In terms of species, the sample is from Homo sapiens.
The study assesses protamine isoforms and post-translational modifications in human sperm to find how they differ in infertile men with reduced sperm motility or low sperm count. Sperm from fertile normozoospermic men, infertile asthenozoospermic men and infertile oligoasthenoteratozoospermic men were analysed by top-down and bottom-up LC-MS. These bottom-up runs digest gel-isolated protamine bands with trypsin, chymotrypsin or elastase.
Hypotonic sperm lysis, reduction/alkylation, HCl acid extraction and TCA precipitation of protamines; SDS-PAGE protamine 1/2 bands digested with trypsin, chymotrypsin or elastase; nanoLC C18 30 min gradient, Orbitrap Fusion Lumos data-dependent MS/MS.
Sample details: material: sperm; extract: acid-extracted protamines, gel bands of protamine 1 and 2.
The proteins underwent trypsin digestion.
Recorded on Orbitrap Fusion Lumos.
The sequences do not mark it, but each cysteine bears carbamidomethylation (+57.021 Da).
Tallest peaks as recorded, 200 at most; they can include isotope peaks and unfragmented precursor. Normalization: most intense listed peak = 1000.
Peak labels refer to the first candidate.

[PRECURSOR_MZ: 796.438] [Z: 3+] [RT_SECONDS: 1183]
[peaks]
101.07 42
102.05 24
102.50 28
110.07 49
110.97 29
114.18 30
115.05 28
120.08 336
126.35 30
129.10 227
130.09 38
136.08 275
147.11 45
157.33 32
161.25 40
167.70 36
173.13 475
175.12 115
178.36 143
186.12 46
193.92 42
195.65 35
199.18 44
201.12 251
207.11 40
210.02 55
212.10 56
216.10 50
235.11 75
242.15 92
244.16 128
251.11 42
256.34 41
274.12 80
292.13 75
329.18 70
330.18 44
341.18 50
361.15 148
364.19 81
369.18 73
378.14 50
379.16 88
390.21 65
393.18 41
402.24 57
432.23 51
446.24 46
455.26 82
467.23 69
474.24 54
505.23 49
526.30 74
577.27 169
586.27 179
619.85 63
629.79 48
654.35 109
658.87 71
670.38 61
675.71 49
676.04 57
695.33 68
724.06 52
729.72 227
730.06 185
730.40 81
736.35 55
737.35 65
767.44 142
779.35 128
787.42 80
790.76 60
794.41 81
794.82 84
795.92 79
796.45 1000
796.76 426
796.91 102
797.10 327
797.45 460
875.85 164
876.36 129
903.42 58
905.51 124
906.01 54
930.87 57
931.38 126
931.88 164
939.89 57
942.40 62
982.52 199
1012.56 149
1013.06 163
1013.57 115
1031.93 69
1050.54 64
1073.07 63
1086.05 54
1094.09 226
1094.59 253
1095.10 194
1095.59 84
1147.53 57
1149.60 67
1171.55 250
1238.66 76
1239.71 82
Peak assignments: 147.11 [y1] | 244.16 [y2] | 455.26 [y4] | 526.30 [y5] | 654.35 [y6] | 767.44 [y7] | 982.52 [y9] | 1238.66 [y12] | 619.85 [y12++] | 1012.56 [y19++] | 1094.09 [y20++] | 201.12 [b2] | 364.19 [b3] | 1050.54 [b9] | 1149.60 [b10] | 129.10 [y1-H2O] | 130.09 [y1-NH3] | 341.18 [y3-NH3] | 173.13 [a2] | 790.76 [precursor-NH3+++] | 329.18 [internal SQI] | 361.15 [internal YSQ-H2O] | 379.16 [internal YSQ] | 101.07 [imm Q] | 102.05 [imm E] | 136.08 [imm Y] | 1013.06 [y19++ 13C] | 1013.57 [y19++ 13C2] | 1094.59 [y20++ 13C] | 1095.10 [y20++ 13C2] | 1095.59 [y20++ 13C3]
Peptide candidates: {"SIYSQTEKLVAGKSQIQAPNPK": "99%"}
PTMs: none; Calculated monoisotopic mass: 2386.2856 Da; Explained intensity: 34%; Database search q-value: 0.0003; Protein: Semenogelin-1 (SEMG1, P04279); Residues: 373-394